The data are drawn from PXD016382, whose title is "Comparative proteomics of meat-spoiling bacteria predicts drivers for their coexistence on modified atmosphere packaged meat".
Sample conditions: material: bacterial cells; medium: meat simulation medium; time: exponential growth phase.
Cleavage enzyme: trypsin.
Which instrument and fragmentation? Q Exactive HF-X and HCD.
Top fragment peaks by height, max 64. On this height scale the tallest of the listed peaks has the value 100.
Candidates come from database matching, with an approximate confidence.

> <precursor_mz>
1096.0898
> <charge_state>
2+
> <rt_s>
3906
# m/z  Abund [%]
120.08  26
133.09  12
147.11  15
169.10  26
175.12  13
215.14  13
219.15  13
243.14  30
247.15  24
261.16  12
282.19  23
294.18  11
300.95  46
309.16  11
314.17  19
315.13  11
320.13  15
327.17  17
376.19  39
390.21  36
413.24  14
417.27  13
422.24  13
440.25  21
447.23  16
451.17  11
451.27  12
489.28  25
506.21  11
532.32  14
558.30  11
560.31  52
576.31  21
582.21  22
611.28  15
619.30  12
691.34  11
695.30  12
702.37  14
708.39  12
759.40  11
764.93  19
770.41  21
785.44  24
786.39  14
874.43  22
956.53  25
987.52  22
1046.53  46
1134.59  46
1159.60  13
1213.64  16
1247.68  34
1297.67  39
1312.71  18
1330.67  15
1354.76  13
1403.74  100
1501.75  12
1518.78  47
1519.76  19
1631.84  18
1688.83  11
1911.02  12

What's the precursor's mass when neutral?
2190.165 Da = 2 × (m/z − 1.00728).

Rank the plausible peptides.
FVELAIDPFIGNAIDNTVSR 0.99

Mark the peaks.
120.08 is immonium F; 175.12 is y_1; 219.15 is a_2; 247.15 is b_2; 314.17 is internal-ELA; 376.19 is b_3; 413.24 is internal-VELA; 489.28 is b_4; 532.32 is a_5; 558.30 is y_5-H2O; 560.31 is b_5; 576.31 is y_5; 691.34 is y_6; 702.37 is y_13(2+); 770.41 is b_7-H2O; 1046.53 is y_10; 1159.60 is y_11; 1403.74 is y_13; 1501.75 is y_14-NH3; 1518.78 is y_14; 1631.84 is y_15

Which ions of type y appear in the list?
y1, y5, y6, y10, y11, y13, y14 and y15.

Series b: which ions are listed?
b2, b3, b4 and b5.

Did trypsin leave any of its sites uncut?
Missed cleavages: none.